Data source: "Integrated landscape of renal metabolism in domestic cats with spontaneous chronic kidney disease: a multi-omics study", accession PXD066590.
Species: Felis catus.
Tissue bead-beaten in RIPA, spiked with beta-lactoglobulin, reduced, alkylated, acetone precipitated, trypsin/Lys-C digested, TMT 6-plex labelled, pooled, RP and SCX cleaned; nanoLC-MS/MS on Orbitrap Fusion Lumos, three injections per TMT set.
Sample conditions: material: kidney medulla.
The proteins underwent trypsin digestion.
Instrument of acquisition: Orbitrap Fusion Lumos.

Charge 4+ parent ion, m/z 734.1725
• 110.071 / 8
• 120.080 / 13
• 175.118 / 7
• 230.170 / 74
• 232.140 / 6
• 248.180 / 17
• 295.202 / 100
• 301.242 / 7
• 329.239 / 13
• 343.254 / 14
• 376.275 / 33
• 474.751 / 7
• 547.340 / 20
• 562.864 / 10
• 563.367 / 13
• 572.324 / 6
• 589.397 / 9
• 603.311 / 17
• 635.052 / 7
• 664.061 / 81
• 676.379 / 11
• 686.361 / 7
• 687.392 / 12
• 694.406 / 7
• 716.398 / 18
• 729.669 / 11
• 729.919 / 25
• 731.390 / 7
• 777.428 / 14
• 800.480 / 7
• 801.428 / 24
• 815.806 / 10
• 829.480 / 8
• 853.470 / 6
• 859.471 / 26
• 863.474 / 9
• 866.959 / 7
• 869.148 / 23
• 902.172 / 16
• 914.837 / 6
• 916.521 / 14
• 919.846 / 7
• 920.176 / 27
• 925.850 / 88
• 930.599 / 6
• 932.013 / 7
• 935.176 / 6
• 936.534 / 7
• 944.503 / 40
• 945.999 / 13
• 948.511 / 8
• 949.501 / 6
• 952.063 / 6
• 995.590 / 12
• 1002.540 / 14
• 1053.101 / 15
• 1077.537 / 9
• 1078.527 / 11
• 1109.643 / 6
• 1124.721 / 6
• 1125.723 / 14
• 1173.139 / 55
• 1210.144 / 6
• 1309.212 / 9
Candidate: (+229.16)-VC(+57.02)NLIDSGTK(+229.16)EGASILLDGRK(+229.16) [high, 99%]
Calculated mass: 2932.6624 Da; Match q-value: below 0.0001
Assignments: 376.275 (y1); 589.397 (y3); 295.202 (y3^2+); 930.599 (y6); 694.406 (y11^2+); 952.063 (y14^2+); 635.052 (y14^3+); 995.590 (y15^2+); 664.061 (y15^3+); 1053.101 (y16^2+); 1109.643 (y17^2+); 815.806 (y19^3+); 869.148 (y20^3+); 329.239 (b1); 603.311 (b3); 716.398 (b4); 829.480 (b5); 944.503 (b6); 866.959 (b12^2+); 945.999 (b14^2+); 1002.540 (b15^2+); 1173.139 (b18^2+); 853.470 (b20^3+); 687.392 (y4-NH3); 800.480 (y5-NH3); 301.242 (a1); 729.669 (prec-H2O^4+); 729.919 (prec-NH3^4+); 230.170 (tag ion)